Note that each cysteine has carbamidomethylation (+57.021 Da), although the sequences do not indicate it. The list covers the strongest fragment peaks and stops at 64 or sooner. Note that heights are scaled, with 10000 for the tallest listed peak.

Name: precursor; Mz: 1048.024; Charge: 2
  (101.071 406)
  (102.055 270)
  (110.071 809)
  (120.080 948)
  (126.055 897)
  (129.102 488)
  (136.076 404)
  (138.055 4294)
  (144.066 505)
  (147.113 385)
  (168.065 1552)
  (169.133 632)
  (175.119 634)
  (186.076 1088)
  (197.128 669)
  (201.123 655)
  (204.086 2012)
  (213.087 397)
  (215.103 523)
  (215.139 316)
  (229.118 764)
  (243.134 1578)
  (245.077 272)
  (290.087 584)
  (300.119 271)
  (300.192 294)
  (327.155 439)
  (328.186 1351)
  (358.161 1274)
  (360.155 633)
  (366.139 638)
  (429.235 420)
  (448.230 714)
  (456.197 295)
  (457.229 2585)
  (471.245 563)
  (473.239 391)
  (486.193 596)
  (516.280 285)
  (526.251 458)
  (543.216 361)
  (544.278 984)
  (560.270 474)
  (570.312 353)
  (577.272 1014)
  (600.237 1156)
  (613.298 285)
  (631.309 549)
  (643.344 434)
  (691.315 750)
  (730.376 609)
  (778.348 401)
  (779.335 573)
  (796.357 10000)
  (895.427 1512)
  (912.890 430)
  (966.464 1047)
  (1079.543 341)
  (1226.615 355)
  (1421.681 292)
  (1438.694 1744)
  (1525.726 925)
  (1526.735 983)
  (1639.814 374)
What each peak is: 486.193 -> y4; 543.216 -> y5; 600.237 -> y6; 796.357 -> y8; 895.427 -> y9; 966.464 -> y10; 1079.543 -> y11; 1226.615 -> y12; 1438.694 -> y14; 1525.726 -> y15; 215.103 -> b2; 328.186 -> b3; 457.229 -> b4; 570.312 -> b5; 778.348 -> y8-H2O; 779.335 -> y8-NH3; 1421.681 -> y14-NH3; 300.192 -> a3; 429.235 -> a4; 169.133 -> int. VP-CO; 197.128 -> int. VP; 201.123 -> int. IS; 213.087 -> int. PD; 215.139 -> int. LE-CO; 229.118 -> int. DL; 243.134 -> int. LE; 300.119 -> int. SPD; 358.161 -> int. DLE; 360.155 -> int. PDF; 448.230 -> int. PVGGH; 471.245 -> int. DLEI; 473.239 -> int. PDFL; 544.278 -> int. PDFLA; 577.272 -> int. PVGGHE; 643.344 -> int. PDFLAV; 102.055 -> imm E; 110.071 -> imm H; 120.080 -> imm F; 1526.735 -> y15+i
Best candidate: VDLEISPDFLAVPVGGHENS
How sure: near certain, 99%
PTMs: none | Bond coverage: 13 of 19 | Source protein: Pregnancy zone protein (Pzp, Q61838) | Measured neutral mass: 2094.033 Da | Stretches of unproven order: V1-D2, P7-D8, P13-V14, H17-S20

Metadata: The biological source of the sample is Mus musculus. Recorded for this sample: material: blood plasma. Peptides were generated by digestion with trypsin. The fragments were produced by HCD.